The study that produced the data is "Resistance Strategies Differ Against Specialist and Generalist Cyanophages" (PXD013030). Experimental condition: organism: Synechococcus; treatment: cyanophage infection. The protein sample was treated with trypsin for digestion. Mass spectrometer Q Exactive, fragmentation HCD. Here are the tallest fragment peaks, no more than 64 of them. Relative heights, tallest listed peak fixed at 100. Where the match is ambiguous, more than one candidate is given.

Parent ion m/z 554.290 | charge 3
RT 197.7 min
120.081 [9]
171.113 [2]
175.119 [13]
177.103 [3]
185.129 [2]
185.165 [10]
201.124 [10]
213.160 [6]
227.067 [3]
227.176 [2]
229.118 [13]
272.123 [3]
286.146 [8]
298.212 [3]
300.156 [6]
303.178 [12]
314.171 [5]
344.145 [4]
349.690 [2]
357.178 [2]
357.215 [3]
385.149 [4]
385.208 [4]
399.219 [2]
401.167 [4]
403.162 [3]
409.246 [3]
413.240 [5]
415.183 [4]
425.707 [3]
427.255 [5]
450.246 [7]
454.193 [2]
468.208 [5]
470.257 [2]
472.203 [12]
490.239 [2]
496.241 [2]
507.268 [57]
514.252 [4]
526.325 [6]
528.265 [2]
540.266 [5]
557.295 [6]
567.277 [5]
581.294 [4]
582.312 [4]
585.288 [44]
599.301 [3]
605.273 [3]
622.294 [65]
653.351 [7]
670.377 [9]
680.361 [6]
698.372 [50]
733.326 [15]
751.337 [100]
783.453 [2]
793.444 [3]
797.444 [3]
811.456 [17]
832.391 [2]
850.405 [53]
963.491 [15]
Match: IGDVEALLVEDGFQR [99%]
Molecular formula: C73H117N19O25; Calculated monoisotopic mass: 1659.8468 Da; Explained intensity: 87%; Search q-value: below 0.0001; Precursor neutral mass: 1659.848 Da; Residues whose order the peaks leave open: I1-G2, D3-V4
Annotation: immonium F = 120.081, b2 = 171.113, y1 = 175.119, int AL = 185.129, int LV-CO = 185.165, int VE-CO = 201.124, int LV = 213.160, int LL = 227.176, int VE = 229.118, int GDV = 272.123, int ALL = 298.212, int VEA = 300.156, y2 = 303.178, int EAL = 314.171, int DVE = 344.145, a4 = 357.215, b4 = 385.208, int GDVE = 401.167, int VEAL = 413.240, int DVEA = 415.183, y7++ = 425.707, int EALL = 427.255, y3 = 450.246, y4-NH3 = 490.239, b5-H2O = 496.241, y4 = 507.268, b5 = 514.252, a6 = 557.295, b6-H2O = 567.277, b6 = 585.288, y5-NH3 = 605.273, y5 = 622.294, a7 = 670.377, b7-H2O = 680.361, b7 = 698.372, y6-H2O = 733.326, y6 = 751.337, b8-H2O = 793.444, b8 = 811.456, y7-H2O = 832.391, y7 = 850.405, y8 = 963.491